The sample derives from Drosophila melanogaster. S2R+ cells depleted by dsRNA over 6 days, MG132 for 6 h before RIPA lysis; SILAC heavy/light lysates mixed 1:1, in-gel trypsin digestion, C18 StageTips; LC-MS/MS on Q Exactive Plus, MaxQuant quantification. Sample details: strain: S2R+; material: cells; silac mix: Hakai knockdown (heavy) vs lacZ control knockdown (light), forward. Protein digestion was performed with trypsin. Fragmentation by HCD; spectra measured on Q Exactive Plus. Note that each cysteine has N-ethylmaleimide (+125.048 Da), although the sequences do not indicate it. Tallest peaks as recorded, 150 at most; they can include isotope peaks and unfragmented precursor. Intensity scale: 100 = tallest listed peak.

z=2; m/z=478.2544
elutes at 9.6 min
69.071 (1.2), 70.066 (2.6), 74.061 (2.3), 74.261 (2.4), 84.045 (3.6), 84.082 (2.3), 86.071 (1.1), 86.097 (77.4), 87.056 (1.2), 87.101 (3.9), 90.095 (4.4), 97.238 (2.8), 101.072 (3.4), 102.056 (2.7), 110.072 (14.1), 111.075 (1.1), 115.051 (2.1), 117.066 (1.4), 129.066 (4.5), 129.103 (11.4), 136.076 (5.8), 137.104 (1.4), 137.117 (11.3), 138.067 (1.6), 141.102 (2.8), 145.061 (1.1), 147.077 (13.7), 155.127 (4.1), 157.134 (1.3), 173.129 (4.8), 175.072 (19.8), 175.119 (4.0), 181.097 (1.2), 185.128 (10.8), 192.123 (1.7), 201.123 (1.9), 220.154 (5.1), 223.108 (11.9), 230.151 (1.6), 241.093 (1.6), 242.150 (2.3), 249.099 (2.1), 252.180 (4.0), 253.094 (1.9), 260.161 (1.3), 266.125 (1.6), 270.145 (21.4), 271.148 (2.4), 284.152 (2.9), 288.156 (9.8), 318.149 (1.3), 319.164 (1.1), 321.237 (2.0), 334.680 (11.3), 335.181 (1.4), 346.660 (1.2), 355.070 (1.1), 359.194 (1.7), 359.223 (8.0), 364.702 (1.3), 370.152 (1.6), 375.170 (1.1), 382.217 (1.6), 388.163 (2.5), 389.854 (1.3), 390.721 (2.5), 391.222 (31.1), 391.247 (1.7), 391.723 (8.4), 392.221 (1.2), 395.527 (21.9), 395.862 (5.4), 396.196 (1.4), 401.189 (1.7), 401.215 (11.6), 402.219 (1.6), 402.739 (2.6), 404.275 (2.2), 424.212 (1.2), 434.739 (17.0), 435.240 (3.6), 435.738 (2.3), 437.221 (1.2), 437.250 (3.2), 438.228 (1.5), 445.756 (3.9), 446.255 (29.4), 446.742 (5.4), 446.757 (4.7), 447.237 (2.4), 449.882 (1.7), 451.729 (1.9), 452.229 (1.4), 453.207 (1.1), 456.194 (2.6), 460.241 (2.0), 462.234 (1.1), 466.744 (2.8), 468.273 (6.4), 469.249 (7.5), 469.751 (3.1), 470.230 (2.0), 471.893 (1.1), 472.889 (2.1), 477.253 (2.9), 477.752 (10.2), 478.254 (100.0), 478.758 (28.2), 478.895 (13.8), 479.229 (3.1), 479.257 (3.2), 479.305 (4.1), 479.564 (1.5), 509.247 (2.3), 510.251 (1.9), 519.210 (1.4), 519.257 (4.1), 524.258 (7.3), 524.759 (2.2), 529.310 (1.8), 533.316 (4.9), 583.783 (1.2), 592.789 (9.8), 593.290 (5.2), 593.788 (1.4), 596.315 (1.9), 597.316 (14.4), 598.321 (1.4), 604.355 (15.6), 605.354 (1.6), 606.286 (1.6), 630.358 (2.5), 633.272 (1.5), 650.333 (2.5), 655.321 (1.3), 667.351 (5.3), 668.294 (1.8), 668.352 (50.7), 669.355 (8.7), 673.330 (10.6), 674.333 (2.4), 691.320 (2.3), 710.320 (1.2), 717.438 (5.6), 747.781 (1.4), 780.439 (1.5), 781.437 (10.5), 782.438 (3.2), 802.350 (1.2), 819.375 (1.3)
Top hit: SSIAEM[+15.9949]K[+8.0142]R[+10.0083] 0.99
PTMs: oxidation on M6, a heavy SILAC label on K7 and a heavy SILAC label on R8; Molecular formula: C25[13C]12H68N6[15N]6O14S; Theoretical neutral mass: 954.4923 Da; Cleavages seen: 7 of 7; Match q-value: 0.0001; Taxon: Drosophila melanogaster; Precursor neutral mass: 954.494 Da
Peak identities: 84.045: E-H2O immonium; 86.097: L/I immonium; 87.101: L/I immonium isotope; 102.056: E immonium; 147.077: a2; 173.129: int. SI-CO; 175.072: b2; 185.128: y1; 201.123: int. SI; 260.161: a3; 270.145: b3-H2O; 271.148: b3-H2O isotope; 284.152: int. M[+15.9949]K[+8.0142]; 288.156: b3; 321.237: y2; 334.680: y5²⁺; 335.181: y5²⁺ isotope; 359.194: b4; 359.223: y6-CH4SO²⁺; 382.217: y6-H2O²⁺; 391.222: y6²⁺; 391.723: y6²⁺ isotope; 402.739: y7-CH4SO²⁺; 404.275: y3-CH4SO; 434.739: y7²⁺; 435.240: y7²⁺ isotope; 435.738: y7²⁺ 2nd isotope; 446.255: parent-CH4SO²⁺; 446.757: parent-CH4SO²⁺ isotope; 468.273: y3; 469.249: parent-H2O²⁺; 469.751: parent-H2O²⁺ isotope; 470.230: b5-H2O; 478.254: parent²⁺; 478.758: parent²⁺ isotope; 479.257: parent²⁺ 2nd isotope; 533.316: y4-CH4SO; 597.316: y4; 598.321: y4 isotope; 604.355: y5-CH4SO; 605.354: y5-CH4SO isotope; 668.352: y5; 669.355: y5 isotope; 717.438: y6-CH4SO; 781.437: y6; 782.438: y6 isotope